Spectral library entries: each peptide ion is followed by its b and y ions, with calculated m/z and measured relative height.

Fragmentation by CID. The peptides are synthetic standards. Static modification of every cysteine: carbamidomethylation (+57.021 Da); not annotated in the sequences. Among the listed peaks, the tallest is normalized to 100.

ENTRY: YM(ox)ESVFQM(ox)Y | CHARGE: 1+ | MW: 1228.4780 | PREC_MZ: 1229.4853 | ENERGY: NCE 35
440.149 -- 30 [b_3],
457.175 -- 26 [y_3],
527.181 -- 6 [b_4],
604.244 -- 100 [y_4],
626.249 -- 25 [b_5],
703.312 -- 21 [y_5],
773.317 -- 25 [b_6],
790.344 -- 30 [y_6],
901.376 -- 78 [b_7],
919.387 -- 27 [y_7],
1048.411 -- 92 [b_8],
1066.422 -- 17 [y_8]

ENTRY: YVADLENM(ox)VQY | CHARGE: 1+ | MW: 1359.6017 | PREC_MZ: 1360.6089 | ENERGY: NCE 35
409.208 -- 2 [y_3],
449.203 -- 2 [b_4],
556.244 -- 3 [y_4],
562.287 -- 4 [b_5],
670.286 -- 19 [y_5],
691.330 -- 9 [b_6],
799.329 -- 10 [y_6],
805.373 -- 10 [b_7],
912.413 -- 12 [y_7],
952.408 -- 46 [b_8],
1027.440 -- 7 [y_8],
1051.476 -- 97 [b_9],
1098.477 -- 27 [y_9],
1179.535 -- 100 [b_10],
1197.546 -- 18 [y_10]

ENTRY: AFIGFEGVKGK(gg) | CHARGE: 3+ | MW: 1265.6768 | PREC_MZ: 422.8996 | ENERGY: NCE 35
219.113 -- 38 [b_2],
261.156 -- 8 [y_1],
273.174 -- 1 [y_4^2],
301.685 -- 1 [y_5^2],
318.177 -- 5 [y_2],
332.197 -- 12 [b_3],
366.206 -- 4 [y_6^2],
389.218 -- 2 [b_4],
439.740 -- 17 [y_7^2],
446.272 -- 7 [y_3],
468.251 -- 100 [y_8^2],
524.793 -- 82 [y_9^2],
545.341 -- 3 [y_4],
598.327 -- 5 [y_10^2],
602.362 -- 15 [y_5],
731.405 -- 7 [y_6]

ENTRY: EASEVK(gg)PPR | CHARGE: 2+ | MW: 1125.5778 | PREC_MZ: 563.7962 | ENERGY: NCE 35
175.119 -- 3 [y_1],
201.087 -- 1 [b_2],
272.172 -- 2 [y_2],
355.719 -- 4 [y_5^2],
369.224 -- 100 [y_3],
417.162 -- 4 [b_4],
420.240 -- 2 [y_6^2],
428.214 -- 1 [b_7^2],
463.756 -- 12 [y_7^2],
499.275 -- 11 [y_8^2],
516.230 -- 10 [b_5],
611.362 -- 42 [y_4],
710.431 -- 18 [y_5],
758.368 -- 37 [b_6],
839.473 -- 3 [y_6],
926.505 -- 4 [y_7],
952.473 -- 2 [b_8]

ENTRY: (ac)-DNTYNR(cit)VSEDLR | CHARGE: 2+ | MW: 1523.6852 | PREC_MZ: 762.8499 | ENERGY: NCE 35
288.203 -- 11 [y_2],
373.135 -- 11 [b_3],
403.230 -- 19 [y_3],
404.167 -- 3 [b_6^2],
532.273 -- 17 [y_4],
536.199 -- 16 [b_4],
576.786 -- 2 [y_9^2],
619.305 -- 100 [y_5],
627.310 -- 9 [y_10^2],
650.242 -- 15 [b_5],
675.794 -- 7 [b_11^2],
684.331 -- 17 [y_11^2],
718.373 -- 48 [y_6],
807.327 -- 13 [b_6],
875.458 -- 12 [y_7],
906.395 -- 54 [b_7],
989.501 -- 35 [y_8],
993.427 -- 4 [b_8],
1122.470 -- 2 [b_9],
1152.564 -- 11 [y_9],
1237.497 -- 4 [b_10],
1350.581 -- 10 [b_11]

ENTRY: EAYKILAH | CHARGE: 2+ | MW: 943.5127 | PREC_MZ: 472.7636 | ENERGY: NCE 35
156.077 -- 100 [y_1],
201.087 -- 12 [b_2],
227.114 -- 33 [y_2],
291.192 -- 5 [y_5^2],
340.198 -- 41 [y_3],
364.150 -- 7 [b_3],
372.724 -- 45 [y_6^2],
395.229 -- 3 [b_7^2],
408.242 -- 62 [y_7^2],
453.282 -- 60 [y_4],
492.245 -- 5 [b_4],
581.377 -- 33 [y_5],
605.329 -- 10 [b_5],
718.413 -- 13 [b_6],
744.440 -- 43 [y_6],
789.451 -- 65 [b_7],
815.477 -- 2 [y_7]

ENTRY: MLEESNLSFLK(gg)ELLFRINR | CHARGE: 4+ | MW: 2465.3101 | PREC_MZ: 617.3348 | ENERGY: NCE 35
245.132 -- 8 [b_2],
353.211 -- 1 [y_5^2],
374.174 -- 2 [b_3],
409.753 -- 3 [y_6^2],
434.926 -- 2 [y_9^3],
466.295 -- 3 [y_7^2],
472.621 -- 3 [y_10^3],
503.217 -- 1 [b_4],
521.644 -- 7 [y_11^3],
530.817 -- 4 [y_8^2],
550.654 -- 4 [y_12^3],
588.349 -- 3 [y_13^3],
626.363 -- 1 [y_14^3],
651.886 -- 8 [y_9^2],
655.374 -- 8 [y_15^3],
698.388 -- 19 [y_16^3],
703.853 -- 2 [b_11^2],
704.292 -- 1 [b_6],
708.428 -- 8 [y_10^2],
741.402 -- 100 [y_17^3],
779.097 -- 66 [y_18^3],
781.962 -- 10 [y_11^2],
817.376 -- 1 [b_7],
825.478 -- 19 [y_12^2],
882.020 -- 3 [y_13^2],
982.557 -- 7 [y_15^2],
1047.079 -- 4 [y_16^2]